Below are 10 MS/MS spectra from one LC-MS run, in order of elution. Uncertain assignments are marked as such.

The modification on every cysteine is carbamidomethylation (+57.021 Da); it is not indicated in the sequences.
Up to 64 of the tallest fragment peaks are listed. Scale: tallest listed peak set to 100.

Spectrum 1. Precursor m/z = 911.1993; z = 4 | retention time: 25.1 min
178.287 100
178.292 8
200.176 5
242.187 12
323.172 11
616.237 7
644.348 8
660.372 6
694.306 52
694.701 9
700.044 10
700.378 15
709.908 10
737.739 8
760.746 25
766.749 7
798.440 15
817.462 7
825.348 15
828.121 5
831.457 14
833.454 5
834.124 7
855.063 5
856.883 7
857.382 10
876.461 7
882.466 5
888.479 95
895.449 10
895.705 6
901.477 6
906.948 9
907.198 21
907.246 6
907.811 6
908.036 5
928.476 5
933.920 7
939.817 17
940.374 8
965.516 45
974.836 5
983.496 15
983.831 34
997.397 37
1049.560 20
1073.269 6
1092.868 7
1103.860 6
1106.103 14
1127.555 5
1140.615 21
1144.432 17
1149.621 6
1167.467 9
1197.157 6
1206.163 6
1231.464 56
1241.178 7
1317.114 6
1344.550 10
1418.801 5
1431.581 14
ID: IIAVGHQHHLNVVGWNPGPALSISM[Oxidation]GDMPDDGYK (strong, 90%)
Modifications: oxidation on M25
Share of listed intensity explained: 69%
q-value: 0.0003
Fragment matches: 323.172 int(PGPA), 616.237 y11(2+), 660.372 b12(2+), 694.306 y6, 700.044 b20(3+), 700.378 b20(3+) 13C, 709.908 b13(2+), 737.739 b21(3+), 766.749 b22(3+), 825.348 y7, 831.457 b15(2+), 833.454 b24(3+), 856.883 y16(2+), 857.382 y16(2+) 13C, 882.466 b25(3+), 888.479 b16(2+), 901.477 b26(3+), 906.948 prec-NH3(4+), 907.198 prec-NH3(4+) 13C, 933.920 y18(2+), 939.817 b27(3+), 940.374 y8, 965.516 b18(2+), 983.496 b28(3+), 983.831 b28(3+) 13C, 997.397 y9, 1049.560 b20(2+), 1106.103 b21(2+), 1140.615 b22-H2O(2+), 1144.432 y10, 1149.621 b22(2+), 1167.467 y11-CH4SO, 1197.157 b23-H2O(2+), 1206.163 b23(2+), 1231.464 y11, 1344.550 y12, 1418.801 b13, 1431.581 y13

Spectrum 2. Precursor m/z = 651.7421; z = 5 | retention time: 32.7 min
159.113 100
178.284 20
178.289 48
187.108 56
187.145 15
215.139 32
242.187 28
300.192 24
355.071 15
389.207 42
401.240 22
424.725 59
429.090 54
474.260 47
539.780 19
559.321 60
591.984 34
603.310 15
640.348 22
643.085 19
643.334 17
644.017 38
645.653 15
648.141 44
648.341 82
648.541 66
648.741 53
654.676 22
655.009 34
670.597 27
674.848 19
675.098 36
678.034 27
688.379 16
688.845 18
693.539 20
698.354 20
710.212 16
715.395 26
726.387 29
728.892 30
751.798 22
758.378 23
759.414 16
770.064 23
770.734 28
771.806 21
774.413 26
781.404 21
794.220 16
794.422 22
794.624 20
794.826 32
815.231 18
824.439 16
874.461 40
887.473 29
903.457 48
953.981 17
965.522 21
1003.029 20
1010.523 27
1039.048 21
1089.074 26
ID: HIEIFHAVMTAGSLTEAAHLLHTSQPTVSR (strong, 90%)
Modifications: none
Share of listed intensity explained: 37%
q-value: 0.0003
Fragment matches: 389.207 b6(2+), 424.725 b7(2+), 474.260 b8(2+), 539.780 b9(2+), 559.321 y5, 640.348 b5, 648.141 prec-H2O(5+), 648.341 prec-NH3(5+), 648.541 prec-NH3(5+) 13C, 648.741 prec-NH3(5+) 13C2, 688.379 y12(2+), 688.845 b13-H2O(2+), 726.387 y21(3+), 759.414 y14(2+), 770.064 y22(3+), 774.413 y7, 874.461 y16(2+), 965.522 y18-H2O(2+), 1003.029 y19(2+), 1089.074 y21(2+)

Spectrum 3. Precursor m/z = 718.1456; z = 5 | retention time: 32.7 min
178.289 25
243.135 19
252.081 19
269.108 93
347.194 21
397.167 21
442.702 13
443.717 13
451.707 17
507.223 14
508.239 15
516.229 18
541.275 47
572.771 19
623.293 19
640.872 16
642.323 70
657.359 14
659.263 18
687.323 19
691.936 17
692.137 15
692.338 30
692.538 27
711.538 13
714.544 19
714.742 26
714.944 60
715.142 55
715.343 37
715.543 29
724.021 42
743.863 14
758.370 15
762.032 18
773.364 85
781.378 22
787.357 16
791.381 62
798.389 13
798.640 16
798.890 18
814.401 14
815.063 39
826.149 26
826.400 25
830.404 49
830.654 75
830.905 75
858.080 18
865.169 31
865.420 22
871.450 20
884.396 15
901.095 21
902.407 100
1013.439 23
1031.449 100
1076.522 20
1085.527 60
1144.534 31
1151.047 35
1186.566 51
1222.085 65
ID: MHQFDKVEMVQIVRPEDSMAALEEMTGHAEK (very strong, 99%)
Modifications: none
Share of listed intensity explained: 76%
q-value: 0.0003
Fragment matches: 243.135 int(LE), 269.108 b2, 347.194 y3, 397.167 b3, 442.702 y8-H2O(2+), 443.717 b7(2+), 451.707 y8(2+), 507.223 y9-H2O(2+), 508.239 b8(2+), 516.229 y9(2+), 541.275 y5, 572.771 y10(2+), 623.293 b10(2+), 642.323 y6, 659.263 b5, 687.323 b11(2+), 691.936 y30(5+), 692.137 y30(5+) 13C, 692.338 y30(5+) 13C2, 692.538 y30(5+) 13C3, 714.544 prec-H2O(5+), 714.742 prec-NH3(5+), 714.944 prec-NH3(5+) 13C, 715.142 prec-NH3(5+) 13C2, 715.343 prec-NH3(5+) 13C3, 724.021 b18(3+), 743.863 b12(2+), 773.364 y7, 781.378 y21(3+), 787.357 b6, 791.381 b20(3+), 814.401 y22(3+), 815.063 b21(3+), 858.080 y23(3+), 871.450 b14(2+), 884.396 y8-H2O, 901.095 y24(3+), 902.407 y8, 1013.439 y9-H2O, 1031.449 y9, 1076.522 b18-H2O(2+), 1085.527 b18(2+), 1144.534 y10, 1151.047 b19(2+), 1186.566 b20(2+), 1222.085 b21(2+)

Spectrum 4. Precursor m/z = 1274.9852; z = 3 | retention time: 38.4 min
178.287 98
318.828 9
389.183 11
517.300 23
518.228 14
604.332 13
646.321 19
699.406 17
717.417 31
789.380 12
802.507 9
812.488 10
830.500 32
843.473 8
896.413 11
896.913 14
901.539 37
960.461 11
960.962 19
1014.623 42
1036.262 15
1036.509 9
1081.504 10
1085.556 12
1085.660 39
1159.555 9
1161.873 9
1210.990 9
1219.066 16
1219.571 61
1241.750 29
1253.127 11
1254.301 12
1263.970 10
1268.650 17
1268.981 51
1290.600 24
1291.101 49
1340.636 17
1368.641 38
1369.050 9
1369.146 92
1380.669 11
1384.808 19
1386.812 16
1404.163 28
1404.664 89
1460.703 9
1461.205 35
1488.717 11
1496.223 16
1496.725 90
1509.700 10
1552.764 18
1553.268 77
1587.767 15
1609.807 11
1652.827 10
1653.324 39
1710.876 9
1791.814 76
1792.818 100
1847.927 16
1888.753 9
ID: KTSSLSILAIAGVEPYQEKPGEEYM[Oxidation]NEAQLAHFR (moderate, 70%) / KTSSLSILAIAGVEP[Oxidation]YQEKPGEEYMNEAQLAHFR (very weak, 15%)
These differ only in where the modification sits.
Fragment matches (first sequence): 389.183 int(PYQ), 517.300 b5, 518.228 int(EPYQ), 604.332 b6, 646.321 int(PYQEK), 699.406 b7-H2O, 717.417 b7, 802.507 a8, 812.488 b8-H2O, 830.500 b8, 901.539 b9, 1014.623 b10, 1085.556 y9, 1085.660 b11, 1241.750 b13, 1268.981 prec-H2O(3+), 1460.703 y12-CH4SO, 1847.927 y33(2+)

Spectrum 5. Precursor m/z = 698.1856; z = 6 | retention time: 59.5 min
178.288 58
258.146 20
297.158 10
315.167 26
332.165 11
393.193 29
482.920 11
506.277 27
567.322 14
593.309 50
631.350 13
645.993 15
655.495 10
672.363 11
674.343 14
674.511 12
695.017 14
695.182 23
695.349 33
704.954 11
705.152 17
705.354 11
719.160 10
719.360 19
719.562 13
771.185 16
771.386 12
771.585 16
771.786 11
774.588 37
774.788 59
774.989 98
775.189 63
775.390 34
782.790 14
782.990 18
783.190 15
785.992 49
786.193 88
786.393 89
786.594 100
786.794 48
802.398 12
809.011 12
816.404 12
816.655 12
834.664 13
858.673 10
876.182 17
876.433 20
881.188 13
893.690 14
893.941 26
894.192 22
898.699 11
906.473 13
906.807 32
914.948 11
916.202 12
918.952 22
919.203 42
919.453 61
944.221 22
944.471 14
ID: unidentified

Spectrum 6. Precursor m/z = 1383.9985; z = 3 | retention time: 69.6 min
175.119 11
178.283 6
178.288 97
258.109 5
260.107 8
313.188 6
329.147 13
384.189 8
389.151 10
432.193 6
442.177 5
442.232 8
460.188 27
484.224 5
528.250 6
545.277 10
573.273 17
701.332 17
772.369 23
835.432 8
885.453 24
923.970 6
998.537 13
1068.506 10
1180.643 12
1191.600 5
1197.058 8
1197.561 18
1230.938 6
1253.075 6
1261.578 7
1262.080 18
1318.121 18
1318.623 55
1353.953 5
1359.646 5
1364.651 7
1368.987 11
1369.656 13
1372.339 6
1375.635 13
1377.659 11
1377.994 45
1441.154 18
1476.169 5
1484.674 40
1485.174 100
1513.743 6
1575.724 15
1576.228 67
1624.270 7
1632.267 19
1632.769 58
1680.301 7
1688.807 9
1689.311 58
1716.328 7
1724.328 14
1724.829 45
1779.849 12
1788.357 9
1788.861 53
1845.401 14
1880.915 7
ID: unknown

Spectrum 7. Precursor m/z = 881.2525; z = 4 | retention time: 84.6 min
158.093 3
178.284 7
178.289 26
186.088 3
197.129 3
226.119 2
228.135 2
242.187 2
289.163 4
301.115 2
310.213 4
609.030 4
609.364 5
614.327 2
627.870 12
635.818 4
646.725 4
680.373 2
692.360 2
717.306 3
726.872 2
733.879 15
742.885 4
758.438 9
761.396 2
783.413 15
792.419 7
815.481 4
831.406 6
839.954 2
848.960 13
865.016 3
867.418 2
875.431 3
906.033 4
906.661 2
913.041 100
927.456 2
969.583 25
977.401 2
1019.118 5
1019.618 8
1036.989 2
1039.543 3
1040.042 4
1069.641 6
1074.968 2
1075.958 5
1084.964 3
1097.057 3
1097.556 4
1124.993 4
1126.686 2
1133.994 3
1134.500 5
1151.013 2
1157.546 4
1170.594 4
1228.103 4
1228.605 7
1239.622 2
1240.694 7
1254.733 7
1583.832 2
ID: not identified

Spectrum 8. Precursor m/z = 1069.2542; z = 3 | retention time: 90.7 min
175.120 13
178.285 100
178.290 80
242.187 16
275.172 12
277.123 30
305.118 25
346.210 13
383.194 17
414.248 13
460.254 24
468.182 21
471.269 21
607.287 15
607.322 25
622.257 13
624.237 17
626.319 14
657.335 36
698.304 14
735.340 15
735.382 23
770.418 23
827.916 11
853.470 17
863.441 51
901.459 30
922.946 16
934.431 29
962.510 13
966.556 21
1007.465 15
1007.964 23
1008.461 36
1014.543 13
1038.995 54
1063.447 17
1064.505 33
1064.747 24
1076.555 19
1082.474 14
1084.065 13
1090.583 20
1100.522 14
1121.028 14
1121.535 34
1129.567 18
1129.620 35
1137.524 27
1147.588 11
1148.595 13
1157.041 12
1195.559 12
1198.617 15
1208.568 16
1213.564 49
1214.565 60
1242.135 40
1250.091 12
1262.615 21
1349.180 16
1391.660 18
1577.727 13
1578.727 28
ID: unidentified

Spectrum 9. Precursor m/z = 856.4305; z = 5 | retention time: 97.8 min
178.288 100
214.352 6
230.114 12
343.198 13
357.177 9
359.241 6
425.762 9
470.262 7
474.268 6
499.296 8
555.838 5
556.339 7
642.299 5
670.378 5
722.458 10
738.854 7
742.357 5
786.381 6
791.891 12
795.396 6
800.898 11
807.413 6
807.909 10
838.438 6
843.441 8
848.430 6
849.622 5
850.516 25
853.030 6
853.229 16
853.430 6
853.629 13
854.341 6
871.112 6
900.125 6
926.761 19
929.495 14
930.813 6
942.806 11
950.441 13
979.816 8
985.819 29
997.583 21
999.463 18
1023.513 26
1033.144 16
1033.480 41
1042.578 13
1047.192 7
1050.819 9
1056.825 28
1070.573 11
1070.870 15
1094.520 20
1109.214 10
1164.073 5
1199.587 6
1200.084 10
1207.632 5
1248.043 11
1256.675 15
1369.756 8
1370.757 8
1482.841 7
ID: GALKPLAAAGFIATFAGLIFHYIGIGPNKEVDDDEEDHHE (strong, 90%)
Modifications: none
Share of listed intensity explained: 39%
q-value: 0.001
Fragment matches: 425.762 b10(2+), 499.296 b11(2+), 555.838 b12(2+), 556.339 b12(2+) 13C, 722.458 b8, 850.516 b10, 853.030 prec-NH3(5+), 853.229 prec-NH3(5+) 13C, 853.430 prec-NH3(5+) 13C2, 853.629 prec-NH3(5+) 13C3, 854.341 y14(2+), 926.761 y24(3+), 950.441 y25(3+), 997.583 b11, 999.463 y26(3+), 1033.144 y27(3+), 1033.480 y27(3+) 13C, 1056.825 y28(3+), 1094.520 y29(3+), 1248.043 y21(2+), 1482.841 b16-H2O

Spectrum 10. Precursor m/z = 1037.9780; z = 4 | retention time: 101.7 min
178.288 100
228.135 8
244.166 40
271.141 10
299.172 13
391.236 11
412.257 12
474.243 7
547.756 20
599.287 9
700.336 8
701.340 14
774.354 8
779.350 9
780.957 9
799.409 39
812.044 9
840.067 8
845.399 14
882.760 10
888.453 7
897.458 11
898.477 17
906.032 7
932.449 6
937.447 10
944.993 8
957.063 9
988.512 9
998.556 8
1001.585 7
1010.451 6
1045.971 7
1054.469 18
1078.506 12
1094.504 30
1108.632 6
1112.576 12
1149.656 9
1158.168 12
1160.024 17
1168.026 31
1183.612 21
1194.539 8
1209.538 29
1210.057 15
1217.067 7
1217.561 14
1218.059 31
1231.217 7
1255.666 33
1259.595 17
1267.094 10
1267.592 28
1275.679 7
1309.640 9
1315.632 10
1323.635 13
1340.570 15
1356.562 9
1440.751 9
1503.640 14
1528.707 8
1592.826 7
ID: TYLNGDHVTHPDFM[Oxidation]LYDALDVVLYMDPM[Oxidation]CLDAFPK (strong, 90%)
Modifications: oxidation on M14 and oxidation on M28
Share of listed intensity explained: 33%
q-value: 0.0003
Fragment matches: 244.166 y2, 391.236 y3, 547.756 y9(2+), 812.044 b21(3+), 882.760 b23(3+), 1094.504 y9, 1168.026 b20(2+), 1209.538 y10, 1217.561 b21(2+), 1218.059 b21(2+) 13C, 1267.094 b22(2+), 1267.592 b22(2+) 13C, 1323.635 b23(2+), 1340.570 y11, 1503.640 y12

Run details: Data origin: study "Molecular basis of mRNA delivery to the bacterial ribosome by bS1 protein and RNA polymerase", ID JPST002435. Origin (species): Escherichia coli. Experimental condition: fraction: peptide SEC fraction 5. The digestion used trypsin. Instrument: Orbitrap Fusion Lumos; fragmentation: HCD.